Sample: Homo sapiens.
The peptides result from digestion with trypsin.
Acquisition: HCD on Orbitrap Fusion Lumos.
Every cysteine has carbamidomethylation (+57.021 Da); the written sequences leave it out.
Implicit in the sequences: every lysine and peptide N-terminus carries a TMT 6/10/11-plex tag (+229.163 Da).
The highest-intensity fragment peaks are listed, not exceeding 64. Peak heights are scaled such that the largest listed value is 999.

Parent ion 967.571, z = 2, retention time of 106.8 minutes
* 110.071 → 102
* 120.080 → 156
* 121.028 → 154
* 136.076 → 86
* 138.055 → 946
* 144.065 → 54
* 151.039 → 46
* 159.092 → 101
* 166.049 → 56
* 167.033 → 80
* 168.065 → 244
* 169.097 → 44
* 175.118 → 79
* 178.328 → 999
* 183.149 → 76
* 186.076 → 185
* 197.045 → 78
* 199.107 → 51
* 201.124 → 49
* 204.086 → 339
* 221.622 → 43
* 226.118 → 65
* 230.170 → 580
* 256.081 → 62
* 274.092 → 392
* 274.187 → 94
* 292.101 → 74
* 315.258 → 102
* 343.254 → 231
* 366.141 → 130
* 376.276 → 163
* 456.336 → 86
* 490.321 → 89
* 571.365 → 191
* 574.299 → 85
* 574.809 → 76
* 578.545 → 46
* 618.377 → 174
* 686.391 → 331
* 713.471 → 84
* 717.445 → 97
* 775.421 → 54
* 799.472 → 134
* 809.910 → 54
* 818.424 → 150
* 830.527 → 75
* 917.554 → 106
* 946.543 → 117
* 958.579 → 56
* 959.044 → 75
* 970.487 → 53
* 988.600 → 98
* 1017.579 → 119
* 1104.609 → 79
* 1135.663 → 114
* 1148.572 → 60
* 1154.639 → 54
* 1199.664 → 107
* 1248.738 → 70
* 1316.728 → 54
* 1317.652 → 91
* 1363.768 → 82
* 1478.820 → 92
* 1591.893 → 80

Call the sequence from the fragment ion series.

Neutral precursor mass: 1933.127 Da, from m/z 967.571 at charge 2+.

Here is the y series, read from the C-terminus and starting from water plus a proton (19.018):
y1 376.276: +357.258 = K(+229.16)
y2 490.321: +114.045 = N
y3 618.377: +128.056 = Q
y4 717.445: +99.068 = V
y5 830.527: +113.082 = L/I
y6 917.554: +87.027 = S
y7 988.600: +71.046 = A
y8 1135.663: +147.063 = F
y9 1248.738: +113.075 = L/I
y10 1363.768: +115.030 = D
y12 1591.893: +228.125 = possibly D + L/I, or E + V
From the end of the y ladder to the whole peptide (MH+): 342.24 = L/I with the terminal +229.16

Reading from the N-terminal end, the b series starts at a proton (1.007):
b1 343.254: +342.247 = L/I with the terminal +229.16
b2 456.336: +113.082 = L/I
b3 571.365: +115.029 = D
b4 686.391: +115.026 = D
b5 799.472: +113.081 = L/I
b6 946.543: +147.071 = F
b7 1017.579: +71.036 = A
b8 1104.609: +87.030 = S

The peptide comes out as ILDDIFASLVQNK, calculated mass 1933.129 Da. Telling L from I takes more than these masses.

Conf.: almost certain
Annotation: 120.080 [F immonium], 230.170 [intact tag], 315.258 [a1], 343.254 [b1], 376.276 [y1], 456.336 [b2], 490.321 [y2], 571.365 [b3], 618.377 [y3], 686.391 [b4], 717.445 [y4], 799.472 [b5], 830.527 [y5], 917.554 [y6], 946.543 [b6], 959.044 [precursor-NH3(2+)], 988.600 [y7], 1017.579 [b7], 1104.609 [b8], 1135.663 [y8], 1248.738 [y9], 1363.768 [y10], 1478.820 [y11], 1591.893 [y12]